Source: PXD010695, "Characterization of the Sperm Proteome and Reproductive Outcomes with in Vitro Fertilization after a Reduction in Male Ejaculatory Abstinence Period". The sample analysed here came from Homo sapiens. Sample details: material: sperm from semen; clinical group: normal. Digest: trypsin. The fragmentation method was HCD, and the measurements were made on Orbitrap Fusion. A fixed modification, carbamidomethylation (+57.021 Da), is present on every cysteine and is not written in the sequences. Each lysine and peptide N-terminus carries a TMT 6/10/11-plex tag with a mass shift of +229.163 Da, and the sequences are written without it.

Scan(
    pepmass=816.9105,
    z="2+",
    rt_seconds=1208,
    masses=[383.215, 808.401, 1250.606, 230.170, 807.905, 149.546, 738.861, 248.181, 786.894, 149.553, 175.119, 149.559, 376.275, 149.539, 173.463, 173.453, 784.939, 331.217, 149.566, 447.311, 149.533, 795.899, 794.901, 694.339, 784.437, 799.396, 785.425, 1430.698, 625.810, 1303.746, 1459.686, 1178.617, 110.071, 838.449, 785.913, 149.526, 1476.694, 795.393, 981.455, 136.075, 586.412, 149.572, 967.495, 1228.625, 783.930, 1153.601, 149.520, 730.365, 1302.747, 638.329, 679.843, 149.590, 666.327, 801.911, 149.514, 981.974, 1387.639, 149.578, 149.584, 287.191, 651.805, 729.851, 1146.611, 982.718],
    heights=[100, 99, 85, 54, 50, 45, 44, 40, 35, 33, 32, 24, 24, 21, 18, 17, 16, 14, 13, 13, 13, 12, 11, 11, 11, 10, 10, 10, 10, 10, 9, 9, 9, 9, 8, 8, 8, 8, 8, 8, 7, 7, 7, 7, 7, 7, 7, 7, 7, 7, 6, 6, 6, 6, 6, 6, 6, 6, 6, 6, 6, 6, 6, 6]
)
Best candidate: TSPEELLNDHAR with a sodium ion in place of a proton (+21.982 Da); the site is not settled (high)
Matched peaks: [(175.119, "y1 +R"), (383.215, "y3 +HA"), (838.449, "y7"), (967.495, "y8 +E"), (651.805, "y11²⁺ +SPE(+21.98)"), (331.217, "b1 +T"), (666.327, "b4 +SPE(+21.98)"), (1250.606, "b9"), (694.339, "b10²⁺ +H"), (729.851, "b11²⁺ +A"), (638.329, "a4"), (807.905, "precursor-H2O²⁺"), (808.401, "precursor-NH3²⁺"), (110.071, "imm. H"), (230.170, "whole tag")]